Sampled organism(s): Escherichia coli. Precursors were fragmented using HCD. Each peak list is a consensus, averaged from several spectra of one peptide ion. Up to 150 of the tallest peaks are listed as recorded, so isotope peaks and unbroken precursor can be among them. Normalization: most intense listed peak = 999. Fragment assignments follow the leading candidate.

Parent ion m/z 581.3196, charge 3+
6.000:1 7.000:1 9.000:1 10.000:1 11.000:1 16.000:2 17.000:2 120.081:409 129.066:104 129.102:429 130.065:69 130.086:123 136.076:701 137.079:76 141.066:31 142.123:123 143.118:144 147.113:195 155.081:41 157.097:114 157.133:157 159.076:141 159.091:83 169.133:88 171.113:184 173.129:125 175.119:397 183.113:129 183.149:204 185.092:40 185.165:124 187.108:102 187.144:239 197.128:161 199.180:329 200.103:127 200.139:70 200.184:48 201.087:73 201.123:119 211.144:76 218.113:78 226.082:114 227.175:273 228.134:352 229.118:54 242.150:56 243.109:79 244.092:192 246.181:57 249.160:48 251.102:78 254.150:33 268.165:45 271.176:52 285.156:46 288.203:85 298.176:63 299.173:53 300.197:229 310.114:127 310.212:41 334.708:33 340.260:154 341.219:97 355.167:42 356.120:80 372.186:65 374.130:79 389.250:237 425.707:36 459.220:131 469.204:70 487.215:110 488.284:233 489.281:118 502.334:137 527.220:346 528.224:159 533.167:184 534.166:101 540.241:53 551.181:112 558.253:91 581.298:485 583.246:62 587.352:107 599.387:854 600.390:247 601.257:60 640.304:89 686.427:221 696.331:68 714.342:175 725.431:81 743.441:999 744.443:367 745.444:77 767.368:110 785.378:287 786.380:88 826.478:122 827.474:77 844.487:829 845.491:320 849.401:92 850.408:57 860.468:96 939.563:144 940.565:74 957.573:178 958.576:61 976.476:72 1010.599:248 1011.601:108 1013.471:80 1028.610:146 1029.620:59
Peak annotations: 743.44 y7, 599.39 y5, 844.49 y8, 129.10 internal GV-CO, 175.12 y1, 744.44 y7 M+1, 228.13 b3, 845.49 y8 M+1, 785.38 b10, 1010.60 y10-H2O, 600.39 y5 M+1, 389.25 y3, 300.20 y5++, 183.15 internal PI-CO, 171.11 internal GI, 957.57 y9, 714.34 b9, 1028.61 y10, 939.56 y9-H2O, 143.12 internal GI-CO, 159.08 internal TG, 502.33 y4, 826.48 y8-H2O, 157.10 internal GV, 767.37 b10-H2O, 1011.60 y10-H2O M+1, 129.07 b2, 786.38 b10 M+1, 288.20 y2, 725.43 y7-H2O, 745.44 y7 M+2, 827.47 y8-H2O M+1, 211.14 internal PI, 940.57 y9-H2O M+1, 200.14 a3, 696.33 b9-H2O, 298.18 internal SPI, 583.25 b8-H2O, 958.58 y9 M+1, 601.26 b8, 1029.62 y10 M+1, 242.15 internal GIA, 271.18 y2-NH3, 185.09 internal SP, 334.71 y6-H2O++, 141.07 internal TG-H2O
Peptide candidates:
* AGVN(deam)GGSGIALTGSPITLR 99%
Mods: deamidation on N4; Calculated mass: 1740.9370 Da; Explained intensity: 51%; Protein match: Penicillin-binding protein activator LpoA (lpoA, P45464); Protein's organism: Escherichia coli; Residues whose order the peaks leave open: A1-G2, N4-G8, G13-S14